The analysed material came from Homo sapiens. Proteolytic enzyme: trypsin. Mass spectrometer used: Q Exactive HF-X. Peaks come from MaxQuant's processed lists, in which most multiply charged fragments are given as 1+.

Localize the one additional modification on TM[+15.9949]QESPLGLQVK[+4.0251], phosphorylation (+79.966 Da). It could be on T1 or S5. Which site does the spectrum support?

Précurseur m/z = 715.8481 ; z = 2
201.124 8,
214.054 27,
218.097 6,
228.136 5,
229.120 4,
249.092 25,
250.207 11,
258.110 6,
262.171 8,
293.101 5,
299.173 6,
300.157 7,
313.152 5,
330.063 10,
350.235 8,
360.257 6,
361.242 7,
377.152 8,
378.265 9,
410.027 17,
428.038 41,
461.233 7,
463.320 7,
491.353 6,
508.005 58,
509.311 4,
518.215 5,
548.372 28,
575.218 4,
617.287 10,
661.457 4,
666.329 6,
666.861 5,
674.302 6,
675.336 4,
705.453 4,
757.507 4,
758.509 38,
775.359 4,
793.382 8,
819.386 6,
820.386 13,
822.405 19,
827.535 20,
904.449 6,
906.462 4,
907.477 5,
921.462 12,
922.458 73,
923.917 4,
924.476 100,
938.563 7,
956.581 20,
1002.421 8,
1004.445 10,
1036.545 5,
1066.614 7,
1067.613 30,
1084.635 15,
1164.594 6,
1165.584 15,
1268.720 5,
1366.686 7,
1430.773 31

The site that agrees with b2 at 249.092 and b3 at 377.152 is S5 and not T1. It sits on S5: TM[+15.9949]QES[+79.9663]PLGLQVK[+4.0251].

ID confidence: 99%
Peak labels: b2 at 249.09, y2 at 250.21, GLQ internal at 299.17, b3-CH4SO at 313.15, y3-H2O at 360.26, y3-NH3 at 361.24, b3 at 377.15, y3 at 378.27, y4 at 491.35, PLGLQ internal at 509.31, y5 at 548.37, b5-H3PO4 at 575.22, y6 at 661.46, parent-H3PO4(2+) at 666.86, y7 at 758.51, y8-H3PO4 at 827.54, y9-H3PO4 at 956.58, y9-H2O at 1036.55, y10-H3PO4 at 1084.64, y10-H2O at 1164.59, y10-NH3 at 1165.58